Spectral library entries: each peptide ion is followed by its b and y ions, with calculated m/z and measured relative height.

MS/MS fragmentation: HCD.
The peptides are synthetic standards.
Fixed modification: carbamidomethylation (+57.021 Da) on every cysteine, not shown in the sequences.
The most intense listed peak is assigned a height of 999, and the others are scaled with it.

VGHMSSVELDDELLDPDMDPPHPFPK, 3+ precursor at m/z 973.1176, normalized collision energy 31
147.1128 : 264 "y1"
157.0972 : 68 "b2"
244.1656 : 242 "y2"
294.1561 : 127 "b3"
391.2340 : 69 "y3"
410.2292 : 194 "y7++"
414.1895 : 49 "b8++"
425.1966 : 56 "b4"
488.2867 : 174 "y4"
512.2286 : 82 "b5"
585.7584 : 125 "b11++"
625.3456 : 85 "y5"
639.3028 : 100 "y11++"
650.2797 : 95 "b12++"
698.3290 : 273 "b7"
722.3984 : 68 "y6"
819.4512 : 999 "y7"
827.3716 : 183 "b8"
940.4557 : 174 "b9"
1055.4827 : 60 "b10"
1065.5186 : 67 "y9"
1170.5095 : 150 "b11"
1277.5983 : 295 "y11"
1299.5521 : 224 "b12"
1392.6252 : 134 "y12"
1412.6362 : 116 "b13"
1525.7203 : 51 "b14"

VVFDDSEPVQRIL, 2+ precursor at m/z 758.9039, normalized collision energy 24
132.1019 : 5 "y1"
199.1441 : 607 "b2"
245.1860 : 49 "y2"
346.2125 : 91 "b3"
363.2371 : 12 "y6++"
401.2871 : 240 "y3"
427.7584 : 2 "y7++"
461.2395 : 74 "b4"
529.3456 : 161 "y4"
576.2664 : 81 "b5"
586.3013 : 4 "y10++"
628.4141 : 30 "y5"
636.8146 : 228 "b11++"
659.8355 : 261 "y11++"
663.2985 : 40 "b6"
709.3698 : 27 "y12++"
725.4669 : 999 "y6"
792.3410 : 135 "b7"
854.5094 : 112 "y7"
889.3938 : 15 "b8"
941.5414 : 139 "y8"
988.4622 : 25 "b9"
1056.5684 : 115 "y9"
1116.5208 : 25 "b10"
1171.5953 : 193 "y10"
1272.6219 : 29 "b11"
1318.6637 : 361 "y11"
1385.7059 : 3 "b12"
1417.7322 : 11 "y12"

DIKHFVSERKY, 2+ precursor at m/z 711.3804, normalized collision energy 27
182.0812 : 24 "y1"
229.1183 : 31 "b2"
310.1761 : 62 "y2"
357.2133 : 57 "b3"
464.7480 : 15 "y7++"
466.2773 : 157 "y3"
494.2722 : 156 "b4"
533.2775 : 999 "y8++"
556.7960 : 54 "b9++"
595.3198 : 54 "y4"
597.3250 : 867 "y9++"
620.8435 : 554 "b10++"
641.3406 : 212 "b5"
653.8669 : 719 "y10++"
682.3519 : 380 "y5"
740.4090 : 162 "b6"
781.4203 : 511 "y6"
827.4410 : 17 "b7"
928.4887 : 850 "y7"
956.4836 : 52 "b8"
1065.5476 : 806 "y8"
1112.5847 : 38 "b9"
1193.6426 : 47 "y9"

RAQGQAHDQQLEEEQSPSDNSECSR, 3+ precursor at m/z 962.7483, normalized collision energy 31
175.1190 : 32 "y1"
262.1510 : 40 "y2"
375.1937 : 63 "b7++"
413.2256 : 35 "b4"
422.1816 : 98 "y3"
432.7072 : 153 "b8++"
496.7365 : 207 "b9++"
526.2091 : 239 "y9++"
541.2841 : 99 "b5"
560.7657 : 783 "b10++"
612.3212 : 148 "b6"
617.3078 : 391 "b11++"
638.2562 : 66 "y5"
681.8291 : 390 "b12++"
746.3504 : 408 "b13++"
749.3801 : 195 "b7"
752.2992 : 199 "y6"
810.8717 : 502 "b14++"
864.4071 : 218 "b8"
867.3261 : 74 "y7"
874.9009 : 516 "b15++"
918.4170 : 388 "b16++"
954.3582 : 110 "y8"
992.4656 : 105 "b9"
1051.4109 : 999 "y9"
1138.4430 : 556 "y10"
1233.6083 : 49 "b11"
1266.5015 : 215 "y11"
1362.6509 : 75 "b12"
1395.5441 : 117 "y12"
1524.5867 : 149 "y13"
1653.6293 : 101 "y14"
1766.7134 : 48 "y15"

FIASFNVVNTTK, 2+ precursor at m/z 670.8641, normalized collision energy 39
147.1128 : 153 "y1"
248.1605 : 311 "y2"
261.1598 : 999 "b2"
331.1976 : 72 "y6++"
332.1969 : 149 "b3"
349.2082 : 343 "y3"
419.2289 : 38 "b4"
463.2511 : 864 "y4"
562.3195 : 702 "y5"
661.3879 : 198 "y6"
775.4308 : 244 "y7"
922.4993 : 133 "y8"
992.5200 : 39 "b9"
1009.5313 : 165 "y9"
1080.5684 : 309 "y10"
1193.6525 : 9 "y11"

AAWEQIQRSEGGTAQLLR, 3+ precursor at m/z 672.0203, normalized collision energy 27
143.0815 : 101 "b2"
175.1190 : 66 "y1"
288.2030 : 36 "y2"
329.1608 : 187 "b3"
401.2871 : 37 "y3"
458.2034 : 132 "b4"
492.2565 : 84 "b8++"
529.3456 : 89 "y4"
535.7725 : 44 "b9++"
586.2620 : 94 "b5"
594.3282 : 363 "y11++"
600.2938 : 36 "b10++"
600.3828 : 118 "y5"
628.8046 : 32 "b11++"
657.3153 : 29 "b12++"
658.3575 : 553 "y12++"
699.3461 : 111 "b6"
701.4304 : 62 "y6"
707.8391 : 14 "b13++"
714.8995 : 560 "y13++"
743.3577 : 13 "b14++"
758.4519 : 105 "y7"
778.9288 : 942 "y14++"
815.4734 : 508 "y8"
827.4046 : 45 "b7"
843.4501 : 999 "y15++"
936.4897 : 422 "y16++"
944.5160 : 82 "y9"
972.0083 : 46 "y17++"
983.5057 : 13 "b8"
1031.5480 : 87 "y10"
1070.5377 : 12 "b9"
1199.5803 : 27 "b10"
1256.6018 : 11 "b11"

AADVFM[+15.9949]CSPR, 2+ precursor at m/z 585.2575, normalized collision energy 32
143.0815 : 292 "b2"
175.1190 : 64 "y1"
258.1085 : 999 "b3"
272.1717 : 182 "y2"
333.6385 : 32 "y5++"
357.1768 : 112 "b4"
359.2037 : 161 "y3"
407.1727 : 296 "y6++"
456.7069 : 42 "y7++"
504.2453 : 23 "b5"
514.2204 : 22 "y8++"
519.2344 : 390 "y4"
549.7390 : 12 "y9++"
651.2807 : 16 "b6"
666.2698 : 454 "y5"
813.3382 : 982 "y6"
912.4066 : 167 "y7"
1027.4336 : 266 "y8"
1098.4707 : 15 "y9"

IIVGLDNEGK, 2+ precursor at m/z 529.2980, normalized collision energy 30
147.1128 : 103 "y1"
204.1343 : 68 "y2"
227.1754 : 670 "b2"
326.2438 : 47 "b3"
333.1768 : 31 "y3"
383.2653 : 28 "b4"
416.2140 : 143 "y8++"
447.2198 : 59 "y4"
472.7560 : 60 "y9++"
562.2467 : 97 "y5"
675.3308 : 87 "y6"
732.3522 : 474 "y7"
831.4207 : 999 "y8"
944.5048 : 69 "y9"